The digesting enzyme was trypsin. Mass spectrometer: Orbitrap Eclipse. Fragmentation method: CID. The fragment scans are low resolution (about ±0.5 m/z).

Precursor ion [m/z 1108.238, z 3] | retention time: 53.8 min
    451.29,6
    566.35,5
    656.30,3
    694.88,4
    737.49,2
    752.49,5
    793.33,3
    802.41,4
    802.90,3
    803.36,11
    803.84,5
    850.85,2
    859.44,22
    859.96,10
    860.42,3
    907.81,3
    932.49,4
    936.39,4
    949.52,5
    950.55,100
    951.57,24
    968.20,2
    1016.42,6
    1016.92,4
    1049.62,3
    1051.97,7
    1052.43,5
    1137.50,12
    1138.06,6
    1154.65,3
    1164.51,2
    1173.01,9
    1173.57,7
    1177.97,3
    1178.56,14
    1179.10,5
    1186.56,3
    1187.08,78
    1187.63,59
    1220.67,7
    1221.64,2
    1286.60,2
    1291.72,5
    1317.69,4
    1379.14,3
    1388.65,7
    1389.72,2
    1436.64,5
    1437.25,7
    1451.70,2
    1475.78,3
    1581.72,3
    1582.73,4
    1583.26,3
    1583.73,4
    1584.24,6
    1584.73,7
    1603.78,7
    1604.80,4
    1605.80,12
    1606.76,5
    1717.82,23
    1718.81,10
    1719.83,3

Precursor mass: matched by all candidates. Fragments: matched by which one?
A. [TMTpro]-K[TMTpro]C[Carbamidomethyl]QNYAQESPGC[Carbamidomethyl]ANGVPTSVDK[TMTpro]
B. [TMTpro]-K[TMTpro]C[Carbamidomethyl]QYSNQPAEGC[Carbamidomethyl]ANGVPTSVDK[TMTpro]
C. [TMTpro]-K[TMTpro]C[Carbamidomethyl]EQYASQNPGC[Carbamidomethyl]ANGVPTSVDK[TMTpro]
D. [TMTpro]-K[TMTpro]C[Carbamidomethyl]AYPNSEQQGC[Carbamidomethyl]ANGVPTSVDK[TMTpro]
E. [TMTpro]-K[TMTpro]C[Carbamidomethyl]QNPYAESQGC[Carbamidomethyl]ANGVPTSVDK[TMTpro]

C, peptide [TMTpro]-K[TMTpro]C[Carbamidomethyl]EQYASQNPGC[Carbamidomethyl]ANGVPTSVDK[TMTpro].

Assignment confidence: very high
Peak annotations: 451.29 is y1, 566.35 is y2, 694.88 is b6^2, 737.49 is b1, 752.49 is y4, 802.41 is b8^2, 803.36 is y13^2, 859.44 is b9^2, 932.49 is y6-18, 936.39 is b11^2, 950.55 is y6, 951.57 is y6 M+1, 968.20 is y16^2, 1016.42 is b12^2, 1049.62 is y7, 1051.97 is b13^2, 1137.50 is b15^2, 1154.65 is b4, 1178.56 is b16-17^2 or b16-18^2, 1187.08 is b16^2, 1220.67 is y9, 1221.64 is y9 M+1, 1291.72 is y10, 1317.69 is b5, 1379.14 is b20^2, 1388.65 is b6, 1389.72 is b6 M+1, 1436.64 is b21^2, 1451.70 is y11, 1475.78 is b7, 1603.78 is b8, 1604.80 is b8 M+1, 1605.80 is y13, 1606.76 is y13 M+1, 1717.82 is b9, 1718.81 is b9 M+1